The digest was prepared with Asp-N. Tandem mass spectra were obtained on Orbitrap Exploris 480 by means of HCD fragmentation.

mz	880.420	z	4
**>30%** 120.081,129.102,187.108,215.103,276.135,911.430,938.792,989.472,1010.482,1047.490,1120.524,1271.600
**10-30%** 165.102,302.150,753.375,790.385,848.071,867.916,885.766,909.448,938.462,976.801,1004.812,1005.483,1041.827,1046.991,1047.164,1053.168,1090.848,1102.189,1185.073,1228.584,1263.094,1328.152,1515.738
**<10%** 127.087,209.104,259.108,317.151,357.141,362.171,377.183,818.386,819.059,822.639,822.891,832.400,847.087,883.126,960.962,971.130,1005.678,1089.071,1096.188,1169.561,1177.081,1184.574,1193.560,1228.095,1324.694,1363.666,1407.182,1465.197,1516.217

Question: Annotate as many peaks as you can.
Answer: 187.11 = a2 | 120.08 = imm(F) | 1010.48 = y28 3+ | 989.47 = y18 2+ | 1120.52 = b22 2+ | 1271.60 = y23 2+ | 215.10 = b2 | 911.43 = y16 2+ | 276.14 = internal-FQ | 938.79 = y26 3+ isotope | 848.07 = y23 3+ | 1102.19 = y30 3+ | 976.80 = y27 3+ | 302.15 = y2 | 1053.17 = y29 3+ | 1046.99 = y19 2+ | 909.45 = y25 3+ | 867.92 = y15 2+ | 938.46 = y26 3+ | 1185.07 = y21 2+ isotope | 1328.15 = y24 2+ | 1263.09 = y23-NH3 2+ | 885.77 = y24 3+ | 1228.10 = y22 2+ | 832.40 = y14 2+ | 960.96 = y17 2+ | 1363.67 = y25 2+ | 377.18 = internal-FQT | 819.06 = y22 3+ | 1407.18 = y26 2+ | 362.17 = b3 | 1184.57 = y21 2+

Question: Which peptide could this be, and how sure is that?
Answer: DVFQTDSAISSKFN[Deamidated]GVSAGNGRTGEERYLEPW
Conf.: very high